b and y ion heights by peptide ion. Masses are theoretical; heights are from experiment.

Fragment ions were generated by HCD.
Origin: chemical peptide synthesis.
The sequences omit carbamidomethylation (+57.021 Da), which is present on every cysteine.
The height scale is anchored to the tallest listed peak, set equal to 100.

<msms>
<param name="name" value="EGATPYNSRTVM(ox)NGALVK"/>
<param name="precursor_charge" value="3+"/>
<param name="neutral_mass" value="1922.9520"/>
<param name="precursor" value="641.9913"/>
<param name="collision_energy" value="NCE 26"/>
<mz_values>147.113 187.071 246.181 258.108 359.156 596.329 653.351 734.882 748.402 783.409 833.933 869.451 897.962</mz_values>
<intensity_values>3 3 2 3 5 3 10 7 2 100 9 3 2</intensity_values>
<ann>"y(1)+" "b(2)+" "y(2)+" "b(3)+" "b(4)+" "y(11)++" "y(12)++" "y(13)++" "y(7)+" "y(14)++" "y(15)++" "y(16)++" "y(17)++"</ann>
</msms>

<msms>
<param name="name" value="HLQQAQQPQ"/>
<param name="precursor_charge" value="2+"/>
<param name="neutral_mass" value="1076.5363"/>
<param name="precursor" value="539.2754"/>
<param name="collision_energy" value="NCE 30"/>
<mz_values>147.076 244.129 251.150 289.656 353.685 372.188 379.209 417.714 507.267 578.305 706.363 834.422</mz_values>
<intensity_values>17 100 4 3 3 2 3 4 7 13 15 42</intensity_values>
<ann>"y(1)+" "y(2)+" "b(2)+" "b(5)++" "b(6)++" "y(3)+" "b(3)+" "b(7)++" "b(4)+" "b(5)+" "b(6)+" "b(7)+"</ann>
</msms>

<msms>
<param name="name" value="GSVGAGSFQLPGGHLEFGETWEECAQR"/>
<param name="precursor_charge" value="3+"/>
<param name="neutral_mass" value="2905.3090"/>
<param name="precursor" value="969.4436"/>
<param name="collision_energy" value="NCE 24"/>
<mz_values>175.119 244.129 301.151 303.178 372.188 374.215 516.241 534.245 663.288 791.368 792.331 821.405 904.452 914.437 924.902 953.413 978.410 1001.939 1058.481 1079.458 1122.511 1196.045 1239.561 1265.521 1268.072 1303.590 1332.101 1412.590 1541.633</mz_values>
<intensity_values>8 4 11 3 10 3 4 5 8 3 5 4 11 3 3 3 10 100 21 8 12 14 16 10 34 11 16 5 3</intensity_values>
<ann>"y(1)+" "b(3)+" "b(4)+" "y(2)+" "b(5)+" "y(3)+" "b(7)+" "y(4)+" "y(5)+" "b(9)+" "y(6)+" "b(17)++" "b(10)+" "b(19)++" "y(15)++" "y(16)++" "y(7)+" "y(17)++" "y(18)++" "y(8)+" "y(19)++" "y(20)++" "y(21)++" "y(10)+" "y(22)++" "y(23)++" "y(24)++" "y(11)+" "y(12)+"</ann>
</msms>

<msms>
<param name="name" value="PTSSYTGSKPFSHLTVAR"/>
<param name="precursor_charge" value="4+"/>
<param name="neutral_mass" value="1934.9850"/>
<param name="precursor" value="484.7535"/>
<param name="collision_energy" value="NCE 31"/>
<mz_values>175.119 199.108 246.156 343.194 345.224 348.711 373.172 392.227 433.910 446.272 459.886 465.761 467.593 497.581 514.288 521.947 531.263 536.235 550.958 559.356 577.280 578.335 579.969 613.651 620.796 621.851 650.362 689.325 696.415 700.886 782.418 783.447 825.934 930.516 1027.568</mz_values>
<intensity_values>24 32 7 8 16 17 9 9 5 100 12 12 14 4 98 15 4 9 19 65 5 14 37 29 6 9 62 13 12 77 30 30 24 7 55</intensity_values>
<ann>"y(1)+" "b(2)+" "y(2)+" "y(9)+++" "y(3)+" "y(6)++" "b(4)+" "y(7)++" "y(12)+++" "y(4)+" "b(13)+++" "y(8)++" "y(13)+++" "b(14)+++" "y(9)++" "y(14)+++" "b(15)+++" "b(5)+" "y(15)+++" "y(5)+" "b(11)++" "y(10)++" "y(16)+++" "y(17)+++" "b(12)++" "y(11)++" "y(12)++" "b(13)++" "y(6)+" "y(13)++" "y(14)++" "y(7)+" "y(15)++" "y(8)+" "y(9)+"</ann>
</msms>

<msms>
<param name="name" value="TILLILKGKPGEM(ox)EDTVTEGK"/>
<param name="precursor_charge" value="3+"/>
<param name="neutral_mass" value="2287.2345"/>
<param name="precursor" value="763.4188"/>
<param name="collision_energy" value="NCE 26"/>
<mz_values>147.113 204.134 215.139 328.223 333.177 434.225 441.307 554.391 634.341 654.785 667.475 718.832 747.343 811.391 827.958 867.933 878.410 924.475 980.687 981.017 1037.559 1043.061 1308.562</mz_values>
<intensity_values>23 50 67 94 8 21 62 38 23 46 10 8 92 65 12 100 8 81 10 40 65 15 10</intensity_values>
<ann>"y(1)+" "y(2)+" "b(2)+" "b(3)+" "y(3)+" "y(4)+" "b(4)+" "b(5)+" "y(6)+" "y(12)++" "b(6)+" "y(13)++" "y(14)++" "y(15)++" "b(15)++" "y(16)++" "y(8)+" "y(17)++" "b(9)+" "y(18)++" "y(19)++" "b(19)++" "y(12)+"</ann>
</msms>

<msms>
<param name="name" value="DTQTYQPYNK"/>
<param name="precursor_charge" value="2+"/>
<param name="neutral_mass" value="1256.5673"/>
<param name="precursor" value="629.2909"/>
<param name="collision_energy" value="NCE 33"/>
<mz_values>147.113 217.082 261.156 345.140 424.219 446.188 521.272 609.251 649.330 812.394 913.441 1041.500</mz_values>
<intensity_values>9 14 26 6 8 11 100 1 7 15 23 5</intensity_values>
<ann>"y(1)+" "b(2)+" "y(2)+" "b(3)+" "y(3)+" "b(4)+" "y(4)+" "b(5)+" "y(5)+" "y(6)+" "y(7)+" "y(8)+"</ann>
</msms>